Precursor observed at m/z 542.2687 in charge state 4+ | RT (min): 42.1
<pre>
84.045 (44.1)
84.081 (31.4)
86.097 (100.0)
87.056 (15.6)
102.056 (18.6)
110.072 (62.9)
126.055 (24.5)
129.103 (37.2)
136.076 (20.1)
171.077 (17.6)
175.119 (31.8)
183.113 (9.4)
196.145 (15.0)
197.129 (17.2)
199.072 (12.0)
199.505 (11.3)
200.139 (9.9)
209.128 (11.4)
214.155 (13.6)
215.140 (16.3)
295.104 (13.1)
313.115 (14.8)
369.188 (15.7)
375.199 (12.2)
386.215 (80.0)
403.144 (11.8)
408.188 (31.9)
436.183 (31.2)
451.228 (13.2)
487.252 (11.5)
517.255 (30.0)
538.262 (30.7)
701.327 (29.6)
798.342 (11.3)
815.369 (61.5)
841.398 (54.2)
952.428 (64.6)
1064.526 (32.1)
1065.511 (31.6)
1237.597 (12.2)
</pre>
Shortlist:
1) ESNLEIDKTAIHNYYAER [fairly high]
Modifications: none
Calculated mass: 2165.0389 Da
Precursor mass error: +3.1 ppm
Intensity explained: 57%
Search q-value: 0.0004
Observed mass: 2165.046 Da
Order not fixed by the main ion series: E1-K8, T9-A10, A16-E17
Annotated peaks:
ion	m/z
immonium E-H2O	84.045
immonium K-NH3	84.081
immonium L/I	86.097
immonium N	87.056
a1	102.056
immonium H	110.072
immonium Y	136.076
y1	175.119
b2-H2O	199.072
b3-H2O	313.115
y3	375.199
y6^2	408.188
y4	538.262
y5	701.327
y6-NH3	798.342
y6	815.369
y7	952.428
y8	1065.511
y10	1237.597

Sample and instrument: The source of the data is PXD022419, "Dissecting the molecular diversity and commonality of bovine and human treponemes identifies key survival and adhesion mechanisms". The sample: organism: Treponema phagedenis; material: cell pellet. Digest: trypsin. Tandem mass spectra were obtained on Q Exactive.